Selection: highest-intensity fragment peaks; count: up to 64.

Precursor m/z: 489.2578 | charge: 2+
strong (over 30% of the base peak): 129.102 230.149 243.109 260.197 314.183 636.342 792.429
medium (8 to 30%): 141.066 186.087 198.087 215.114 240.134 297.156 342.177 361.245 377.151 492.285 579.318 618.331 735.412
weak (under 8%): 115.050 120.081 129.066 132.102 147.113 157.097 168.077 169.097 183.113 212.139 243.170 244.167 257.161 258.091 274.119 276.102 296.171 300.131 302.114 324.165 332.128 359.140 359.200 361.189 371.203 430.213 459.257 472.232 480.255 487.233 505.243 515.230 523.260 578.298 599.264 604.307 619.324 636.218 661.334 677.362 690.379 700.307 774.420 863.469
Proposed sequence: GGAGVGSMTKI
Conf.: 99%
Mods: none; Theoretical neutral mass: 976.5012 Da; Precursor mass error: -0.1 ppm; Bond coverage: 9 of 10; Protein match: Small ribosomal subunit protein eS19 (Rps19, Q9CZX8); Residues the ladder does not order: none
Assignments: [(132.102, "y1"), (260.197, "y2"), (361.245, "y3"), (492.285, "y4"), (579.318, "y5"), (636.342, "y6"), (735.412, "y7"), (792.429, "y8"), (863.469, "y9"), (115.050, "b2"), (186.087, "b3"), (243.109, "b4"), (342.177, "b5"), (243.170, "y2-NH3"), (618.331, "y6-H2O"), (359.200, "y7-H2O(2+)"), (774.420, "y8-H2O"), (168.077, "b3-H2O"), (324.165, "b5-H2O"), (599.264, "b8-H2O"), (700.307, "b9-H2O"), (215.114, "a4"), (314.183, "a5"), (480.255, "precursor-H2O(2+)"), (129.066, "int(GA)"), (129.102, "int(GV-CO)"), (157.097, "int(GV)"), (212.139, "int(TK-H2O)"), (230.149, "int(TK)"), (258.091, "int(GSM-H2O)"), (276.102, "int(GSM)"), (361.189, "int(MTK)"), (377.151, "int(GSMT)")]

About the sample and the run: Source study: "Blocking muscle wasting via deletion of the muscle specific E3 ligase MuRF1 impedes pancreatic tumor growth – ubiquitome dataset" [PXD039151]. Organism: Mus musculus. The study asks whether the muscle-specific E3 ubiquitin ligase MuRF1 is required for muscle wasting caused by pancreatic cancer. Wild-type and MuRF1 knockout mice received orthotopic KPC pancreatic tumor cells or saline (sham), and tibialis anterior muscles were collected over tumor progression. This dataset covers the ubiquitinome, measured on pooled muscle samples per group. Tibialis anterior muscles pooled per group (3-6 mice), proteins extracted and trypsin digested, diGly (K-ε-GG) peptides enriched with the PTMScan Ubiquitin Remnant Motif kit, LC-MS/MS on Orbitrap Fusion Lumos. Enzyme: trypsin. Instrument: Orbitrap Fusion Lumos, HCD.